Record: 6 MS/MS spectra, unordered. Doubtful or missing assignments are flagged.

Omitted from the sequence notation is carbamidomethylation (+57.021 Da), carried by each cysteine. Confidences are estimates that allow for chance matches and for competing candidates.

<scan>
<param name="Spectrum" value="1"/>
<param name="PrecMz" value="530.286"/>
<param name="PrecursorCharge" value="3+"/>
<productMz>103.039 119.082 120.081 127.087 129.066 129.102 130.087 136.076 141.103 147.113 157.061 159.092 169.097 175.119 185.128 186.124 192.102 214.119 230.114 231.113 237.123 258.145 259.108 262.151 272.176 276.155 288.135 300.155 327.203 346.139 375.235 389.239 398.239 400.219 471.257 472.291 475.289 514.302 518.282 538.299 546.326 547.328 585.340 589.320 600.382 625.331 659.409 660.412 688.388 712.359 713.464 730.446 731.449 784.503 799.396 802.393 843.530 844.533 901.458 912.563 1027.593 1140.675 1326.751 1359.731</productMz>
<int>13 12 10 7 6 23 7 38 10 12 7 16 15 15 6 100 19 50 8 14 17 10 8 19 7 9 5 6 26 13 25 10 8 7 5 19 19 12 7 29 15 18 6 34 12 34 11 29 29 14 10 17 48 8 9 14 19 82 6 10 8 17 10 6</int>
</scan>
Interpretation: TQSKLDEVVAEIEK
ID confidence: 0.99
Calculated mass: 1587.8356 Da
From protein: Short-chain dehydrogenase, putative (Tb05.30H13.140, Q57VE2)
Protein positions: 79-92
Species: Trypanosoma brucei
Ion assignments: 129.10 = y(1)-H2O+, 130.09 = y(1)-NH3+, 147.11 = y(1)+, 214.12 = b(4)-H2O++, 230.11 = b(2)+, 258.15 = y(2)-H2O+, 276.16 = y(2)+, 389.24 = y(3)+, 518.28 = y(4)+, 589.32 = y(5)+, 688.39 = y(6)+, 802.39 = b(7)+, 901.46 = b(8)+, 1359.73 = y(12)+

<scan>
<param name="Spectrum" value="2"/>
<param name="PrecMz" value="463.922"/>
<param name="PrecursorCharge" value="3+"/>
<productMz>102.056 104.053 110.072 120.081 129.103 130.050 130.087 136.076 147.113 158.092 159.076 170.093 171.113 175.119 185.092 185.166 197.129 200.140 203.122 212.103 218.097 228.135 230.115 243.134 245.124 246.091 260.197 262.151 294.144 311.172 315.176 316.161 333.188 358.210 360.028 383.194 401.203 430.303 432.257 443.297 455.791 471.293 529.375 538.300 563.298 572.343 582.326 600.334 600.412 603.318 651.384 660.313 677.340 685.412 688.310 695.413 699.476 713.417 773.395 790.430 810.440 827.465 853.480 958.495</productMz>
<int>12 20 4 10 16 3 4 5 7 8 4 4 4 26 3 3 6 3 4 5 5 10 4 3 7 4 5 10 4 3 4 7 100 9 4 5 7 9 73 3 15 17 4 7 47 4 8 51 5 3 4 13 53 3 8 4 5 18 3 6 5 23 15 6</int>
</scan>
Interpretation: KASALEINMVASR
ID confidence: 0.99
Calculated mass: 1388.7446 Da
From protein: T-complex protein 1, zeta subunit, putative (Tb11.02.0750, Q386I7)
Protein positions: 18-30
Species: Trypanosoma brucei
Ion assignments: 102.06 = imm. E, 104.05 = imm. M, 158.09 = y(1)-NH3+, 159.08 = int(AS), 171.11 = int(VA), 175.12 = y(1)+, 200.14 = b(2)+, 212.10 = int(ASA-H2O), 218.10 = int(NM-CO), 228.14 = int(IN), 230.12 = int(ASA), 243.13 = int(LE), 245.12 = y(2)-NH3+, 246.09 = int(NM), 262.15 = y(2)+, 315.18 = y(3)-H2O+, 316.16 = y(3)-NH3+, 333.19 = y(3)+, 358.21 = b(4)+, 401.20 = int(SALE), 432.26 = y(4)+, 443.30 = a(5)+, 471.29 = b(5)+, 563.30 = y(5)+, 572.34 = a(6)+, 582.33 = b(6)-H2O+, 600.33 = b(6)+, 660.31 = y(6)-NH3+, 677.34 = y(6)+, 695.41 = b(7)-H2O+, 713.42 = b(7)+, 773.40 = y(7)-NH3+, 790.43 = y(7)+, 810.44 = b(8)-NH3+, 827.47 = b(8)+, 958.50 = b(9)+

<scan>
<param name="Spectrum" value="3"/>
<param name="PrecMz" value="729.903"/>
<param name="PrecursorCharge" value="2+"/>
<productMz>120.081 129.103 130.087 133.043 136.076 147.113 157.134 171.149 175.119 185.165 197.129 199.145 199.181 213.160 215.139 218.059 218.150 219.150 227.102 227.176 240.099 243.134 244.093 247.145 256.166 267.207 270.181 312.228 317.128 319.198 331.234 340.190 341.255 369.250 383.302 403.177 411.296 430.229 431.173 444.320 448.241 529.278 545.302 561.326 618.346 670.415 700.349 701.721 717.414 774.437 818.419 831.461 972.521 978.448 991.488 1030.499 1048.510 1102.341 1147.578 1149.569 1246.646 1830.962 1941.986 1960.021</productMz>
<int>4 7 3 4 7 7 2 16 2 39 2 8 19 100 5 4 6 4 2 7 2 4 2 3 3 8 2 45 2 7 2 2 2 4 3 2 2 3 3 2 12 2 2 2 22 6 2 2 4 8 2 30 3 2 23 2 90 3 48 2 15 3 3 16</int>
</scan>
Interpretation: VLVVGCGGVGIETAK
ID confidence: 0.99
Calculated mass: 1457.7912 Da
From protein: Ubiquitin-like 1-activating enzyme E1A (Tb09.211.3610, Q38DE8)
Protein positions: 92-106
Species: Trypanosoma brucei
Ion assignments: 129.10 = y(1)-H2O+, 130.09 = y(1)-NH3+, 133.04 = imm. C(cam), 147.11 = y(1)+, 171.15 = int(VV-CO), 185.17 = a(2)+, 199.15 = int(VV), 213.16 = b(2)+, 215.14 = int(IE-CO), 218.06 = int(GC), 218.15 = y(2)+, 243.13 = int(IE), 256.17 = int(VVG), 270.18 = int(VGI), 312.23 = b(3)+, 317.13 = int(VGC), 319.20 = y(3)+, 369.25 = int(LVVG), 383.30 = a(4)+, 411.30 = b(4)+, 430.23 = y(4)-H2O+, 448.24 = y(4)+, 561.33 = y(5)+, 618.35 = y(6)+, 717.41 = y(7)+, 774.44 = y(8)+, 831.46 = y(9)+, 991.49 = y(10)+, 1030.50 = y(11)-H2O+, 1048.51 = y(11)+, 1147.58 = y(12)+, 1246.65 = y(13)+

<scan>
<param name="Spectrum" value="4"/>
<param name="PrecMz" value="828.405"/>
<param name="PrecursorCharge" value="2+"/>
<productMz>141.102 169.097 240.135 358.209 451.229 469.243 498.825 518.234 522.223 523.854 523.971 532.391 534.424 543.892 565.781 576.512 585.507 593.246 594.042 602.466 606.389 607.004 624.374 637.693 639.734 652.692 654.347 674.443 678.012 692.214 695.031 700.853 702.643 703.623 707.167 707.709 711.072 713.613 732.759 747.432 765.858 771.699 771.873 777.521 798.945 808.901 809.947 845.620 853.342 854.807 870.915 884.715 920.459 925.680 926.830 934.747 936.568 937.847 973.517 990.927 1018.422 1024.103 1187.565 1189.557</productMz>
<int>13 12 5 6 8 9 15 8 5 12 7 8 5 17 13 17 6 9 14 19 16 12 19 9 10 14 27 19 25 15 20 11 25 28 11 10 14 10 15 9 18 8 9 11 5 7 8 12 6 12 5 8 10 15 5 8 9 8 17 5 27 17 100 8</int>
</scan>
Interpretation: APATQPTETSASNQPR
ID confidence: 0.60
Ion assignments: 141.10 = a(2)+, 169.10 = b(2)+, 240.14 = b(3)+, 451.23 = b(5)-H2O+, 469.24 = b(5)+, 1187.57 = y(11)+

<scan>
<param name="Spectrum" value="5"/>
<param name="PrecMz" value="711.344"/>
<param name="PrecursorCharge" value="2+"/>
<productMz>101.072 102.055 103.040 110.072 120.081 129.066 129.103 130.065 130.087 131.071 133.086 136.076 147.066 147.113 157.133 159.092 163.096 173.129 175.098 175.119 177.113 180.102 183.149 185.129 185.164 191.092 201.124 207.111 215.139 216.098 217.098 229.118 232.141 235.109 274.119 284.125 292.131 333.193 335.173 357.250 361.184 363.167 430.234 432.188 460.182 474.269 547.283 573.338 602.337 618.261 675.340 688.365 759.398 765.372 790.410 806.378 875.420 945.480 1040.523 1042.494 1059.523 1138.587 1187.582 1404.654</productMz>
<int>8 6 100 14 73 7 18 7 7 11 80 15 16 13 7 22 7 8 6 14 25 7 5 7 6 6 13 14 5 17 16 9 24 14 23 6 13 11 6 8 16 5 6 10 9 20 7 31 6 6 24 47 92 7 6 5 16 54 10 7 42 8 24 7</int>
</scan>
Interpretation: FSGANWADVIEGR
ID confidence: 0.99
Calculated mass: 1420.6735 Da
From protein: Flagellar attachment zone protein 1 conserved domain-containing protein (1F7.250, Q586D0)
Species: Trypanosoma brucei
Ion assignments: 101.07 = int(GA-CO), 102.06 = imm. E, 120.08 = imm. F, 129.07 = int(GA), 159.09 = imm. W, 175.12 = y(1)+, 207.11 = a(2)+, 216.10 = int(SGA), 217.10 = b(2)-H2O+, 232.14 = y(2)+, 235.11 = b(2)+, 274.12 = b(3)-H2O+, 292.13 = b(3)+, 335.17 = a(4)+, 361.18 = y(3)+, 363.17 = b(4)+, 460.18 = b(5)-NH3+, 474.27 = y(4)+, 573.34 = y(5)+, 688.37 = y(6)+, 759.40 = y(7)+, 945.48 = y(8)+, 1042.49 = y(9)-NH3+, 1059.52 = y(9)+, 1187.58 = y(11)+

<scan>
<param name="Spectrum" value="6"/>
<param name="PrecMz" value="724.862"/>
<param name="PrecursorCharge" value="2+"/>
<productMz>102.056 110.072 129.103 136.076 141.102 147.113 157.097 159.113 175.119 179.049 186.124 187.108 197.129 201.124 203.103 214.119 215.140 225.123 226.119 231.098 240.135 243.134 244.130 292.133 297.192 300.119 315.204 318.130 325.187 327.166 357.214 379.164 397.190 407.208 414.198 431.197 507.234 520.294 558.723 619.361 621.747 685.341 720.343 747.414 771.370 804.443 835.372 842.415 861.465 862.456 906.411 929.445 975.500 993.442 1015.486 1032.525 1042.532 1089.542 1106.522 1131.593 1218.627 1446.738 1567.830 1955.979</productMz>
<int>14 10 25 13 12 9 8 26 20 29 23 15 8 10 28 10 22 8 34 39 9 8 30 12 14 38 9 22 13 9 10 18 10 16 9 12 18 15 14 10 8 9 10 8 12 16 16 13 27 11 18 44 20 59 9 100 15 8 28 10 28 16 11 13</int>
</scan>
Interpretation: TESVGNGGQVLMTR
ID confidence: 0.99
Calculated mass: 1447.7089 Da
Ion assignments: 102.06 = imm. E, 175.12 = y(1)+, 203.10 = a(2)+, 226.12 = int(SVG-H2O), 231.10 = b(2)+, 244.13 = int(SVG), 300.12 = b(3)-H2O+, 318.13 = b(3)+, 407.21 = y(3)+, 520.29 = y(4)+, 619.36 = y(5)+, 747.41 = y(6)+, 804.44 = y(7)+, 861.47 = y(8)+, 929.45 = b(10)+, 975.50 = y(9)+, 1015.49 = y(10)-NH3+, 1032.53 = y(10)+, 1042.53 = b(11)+, 1131.59 = y(11)+, 1218.63 = y(12)+

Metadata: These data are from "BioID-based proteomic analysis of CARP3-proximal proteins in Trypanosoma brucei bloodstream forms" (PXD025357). Organism of origin: Trypanosoma brucei. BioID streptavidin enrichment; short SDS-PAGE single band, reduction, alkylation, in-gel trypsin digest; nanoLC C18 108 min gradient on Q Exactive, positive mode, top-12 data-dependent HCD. The protease here was trypsin. The mass spectrometer was Q Exactive. Peaks come from MaxQuant's processed lists, in which most multiply charged fragments are given as 1+.